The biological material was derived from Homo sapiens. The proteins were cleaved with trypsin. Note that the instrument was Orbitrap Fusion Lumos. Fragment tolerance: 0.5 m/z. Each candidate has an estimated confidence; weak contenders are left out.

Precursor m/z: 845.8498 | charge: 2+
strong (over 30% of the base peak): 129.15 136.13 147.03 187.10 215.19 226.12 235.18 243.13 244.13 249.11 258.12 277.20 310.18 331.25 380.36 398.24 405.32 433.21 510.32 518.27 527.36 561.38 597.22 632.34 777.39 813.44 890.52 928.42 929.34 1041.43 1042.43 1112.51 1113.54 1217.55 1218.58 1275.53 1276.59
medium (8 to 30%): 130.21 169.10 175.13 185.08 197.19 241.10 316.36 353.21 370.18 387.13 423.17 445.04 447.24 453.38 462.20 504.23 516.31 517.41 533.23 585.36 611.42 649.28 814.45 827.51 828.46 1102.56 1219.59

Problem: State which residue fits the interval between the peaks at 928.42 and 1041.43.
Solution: The gap is 113.01, which matches leucine or isoleucine (L/I), residue mass 113.08.

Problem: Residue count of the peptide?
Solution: Length: 16 residues.

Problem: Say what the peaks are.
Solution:
- b2 or y1-H2O, 129.15
- imm(Y), 136.13
- y1, 147.03
- b3-NH3, 241.10
- b3, 258.12
- b5-H2O, 398.24
- y4, 510.32
- y5, 597.22
- b7-H2O, 632.34
- y7, 813.44
- y7 13C, 814.45
- y8, 928.42
- y8 13C, 929.34
- y9, 1041.43
- y9 13C, 1042.43
- y10, 1112.51
- y10 13C, 1113.54
- y11, 1275.53
- y11 13C, 1276.59

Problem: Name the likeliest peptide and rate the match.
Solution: AGEGTYALDSESCMEK
ID confidence: 0.99

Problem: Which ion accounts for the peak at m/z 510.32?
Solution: It is y4 at m/z 510.32: the last 4 residues (CMEK), charge 1+.